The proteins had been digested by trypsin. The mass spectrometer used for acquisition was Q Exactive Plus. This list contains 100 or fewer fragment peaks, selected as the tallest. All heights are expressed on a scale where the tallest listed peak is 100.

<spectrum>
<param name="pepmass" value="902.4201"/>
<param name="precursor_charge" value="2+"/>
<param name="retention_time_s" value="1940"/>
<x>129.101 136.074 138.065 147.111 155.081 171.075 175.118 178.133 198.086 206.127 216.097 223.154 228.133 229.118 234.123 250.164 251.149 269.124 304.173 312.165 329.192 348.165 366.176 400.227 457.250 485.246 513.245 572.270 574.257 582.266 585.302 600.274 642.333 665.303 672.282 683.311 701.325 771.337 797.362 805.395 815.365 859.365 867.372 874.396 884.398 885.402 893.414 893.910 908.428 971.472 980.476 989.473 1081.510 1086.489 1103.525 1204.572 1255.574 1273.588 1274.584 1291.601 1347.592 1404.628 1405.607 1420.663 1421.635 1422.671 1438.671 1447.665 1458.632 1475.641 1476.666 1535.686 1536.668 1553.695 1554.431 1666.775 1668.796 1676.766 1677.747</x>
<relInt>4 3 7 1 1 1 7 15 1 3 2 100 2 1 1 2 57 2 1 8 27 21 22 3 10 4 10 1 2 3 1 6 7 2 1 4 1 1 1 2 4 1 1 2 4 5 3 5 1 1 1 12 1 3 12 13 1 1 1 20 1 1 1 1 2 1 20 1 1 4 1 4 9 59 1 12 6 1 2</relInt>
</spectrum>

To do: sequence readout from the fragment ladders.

Since the precursor at m/z 902.4201 has charge 2+, its neutral mass is 1802.826 Da.

Start at 19.018 (water plus a proton) and follow the y series from the C-terminus:
y1 175.118: +156.100 = R
y3 329.192: +154.074 = a gap (could be G + P, in either order)
y4 400.227: +71.035 = A
y5 457.250: +57.023 = G
y6 585.302: +128.052 = Q
y7 642.333: +57.031 = G
y8 805.395: +163.062 = Y
y10 989.473: +184.078 = a gap (could be P + S, in either order)
y11 1103.525: +114.052 = N
y12 1204.572: +101.047 = T
y13 1291.601: +87.029 = S
y14 1438.671: +147.070 = F
y15 1553.695: +115.024 = D
y16 1666.775: +113.080 = L/I
Interval from the last y ion to the full peptide (MH+): 137.06 = H

Beginning at a proton (1.007), read the b ions from the N-terminus:
b2 251.149: +250.142 = a gap (could be H + L/I, in either order)
b3 366.176: +115.027 = D
b4 513.245: +147.069 = F
b5 600.274: +87.029 = S
b6 701.325: +101.051 = T
b7 815.365: +114.040 = N
b 1347.592: +532.227 = an open gap
b 1404.628: +57.036 = G

These singly charged ions give only part of the sequence: HLDFSTN[184.078]YGQGA[154.074]R. I and L are not distinguished.

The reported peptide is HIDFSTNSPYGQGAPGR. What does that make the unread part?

184.078 = SP (calculated 184.085)
154.074 = PG (calculated 154.074)
Whole peptide: calculated 1802.834 Da, measured 1802.826.

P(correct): 0.99
Ion assignments: 136.074 is imm(Y) | 155.081 is PG internal | 175.118 is y1 | 198.086 is TN-18 internal | 216.097 is TN internal | 223.154 is a2 | 229.118 is ID internal | 251.149 is b2 | 312.165 is y3-17 | 329.192 is y3 | 348.165 is b3-18 | 366.176 is b3 | 400.227 is y4 | 457.250 is y5 | 485.246 is a4 | 513.245 is b4 | 574.257 is PYGQGA internal | 582.266 is b5-18 | 585.302 is y6 | 600.274 is b5 | 642.333 is y7 | 665.303 is b12-18^2 | 683.311 is b6-18 | 701.325 is b6 | 797.362 is b7-18 | 805.395 is y8 | 815.365 is b7 | 884.398 is b8-18 | 893.414 is precursor-18^2 | 893.910 is precursor-17^2 | 971.472 is y10-18 | 989.473 is y10 | 1086.489 is y11-17 | 1103.525 is y11 | 1204.572 is y12 | 1273.588 is y13-18 | 1274.584 is y13-17 | 1291.601 is y13 | 1347.592 is b12 | 1404.628 is b13 | 1420.663 is y14-18 | 1421.635 is y14-17 | 1438.671 is y14 | 1458.632 is b14-17 | 1475.641 is b14 | 1535.686 is y15-18 | 1536.668 is y15-17 | 1553.695 is y15 | 1666.775 is y16